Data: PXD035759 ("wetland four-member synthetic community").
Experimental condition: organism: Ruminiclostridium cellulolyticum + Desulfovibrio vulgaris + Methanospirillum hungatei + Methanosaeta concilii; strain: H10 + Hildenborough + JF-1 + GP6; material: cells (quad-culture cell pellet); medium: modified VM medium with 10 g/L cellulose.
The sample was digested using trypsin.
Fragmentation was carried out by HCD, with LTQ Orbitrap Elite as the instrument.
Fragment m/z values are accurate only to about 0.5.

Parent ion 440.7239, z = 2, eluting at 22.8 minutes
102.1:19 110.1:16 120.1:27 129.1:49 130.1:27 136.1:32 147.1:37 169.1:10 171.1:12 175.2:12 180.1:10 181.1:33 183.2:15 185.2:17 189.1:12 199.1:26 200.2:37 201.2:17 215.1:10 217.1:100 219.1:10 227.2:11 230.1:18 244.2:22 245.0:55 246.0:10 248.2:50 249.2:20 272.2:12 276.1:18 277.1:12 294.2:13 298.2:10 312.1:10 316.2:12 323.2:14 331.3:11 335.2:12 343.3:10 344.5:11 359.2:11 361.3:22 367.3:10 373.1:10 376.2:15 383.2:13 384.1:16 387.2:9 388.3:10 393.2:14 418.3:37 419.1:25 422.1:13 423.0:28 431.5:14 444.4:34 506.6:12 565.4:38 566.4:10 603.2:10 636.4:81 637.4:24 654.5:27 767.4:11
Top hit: DEAFGITK
Confidence: 99%
Modified residues: none | Molecular formula: C39H61N9O14 | Theoretical neutral mass: 879.4338 Da | Share of listed intensity explained: 45% | Stretches of unproven order: none
Annotation:
102.1 19 none
110.1 16 none
120.1 27 Imm-F
129.1 49 y1-H2O
130.1 27 none
136.1 32 none
147.1 37 y1
169.1 10 none
171.1 12 none
175.2 12 none
180.1 10 none
181.1 33 none
183.2 15 none
185.2 17 none
189.1 12 none
199.1 26 none
200.2 37 none
201.2 17 none
215.1 10 none
217.1 100 a2
219.1 10 none
227.2 11 b2-H2O
230.1 18 y2-H2O
244.2 22 none
245.0 55 b2
246.0 10 none
248.2 50 y2
249.2 20 none
272.2 12 none
276.1 18 none
277.1 12 none
294.2 13 none
298.2 10 b3-H2O
312.1 10 none
316.2 12 b3
323.2 14 none
331.3 11 none
335.2 12 none
343.3 10 y3-H2O
344.5 11 none
359.2 11 none
361.3 22 y3
367.3 10 none
373.1 10 none
376.2 15 none
383.2 13 y7(2+)
384.1 16 none
387.2 9 none
388.3 10 none
393.2 14 none
418.3 37 y4
419.1 25 none
422.1 13 none
423.0 28 none
431.5 14 none
444.4 34 none
506.6 12 none
565.4 38 y5
566.4 10 y5 isotope
603.2 10 none
636.4 81 y6
637.4 24 y6 isotope
654.5 27 none
767.4 11 none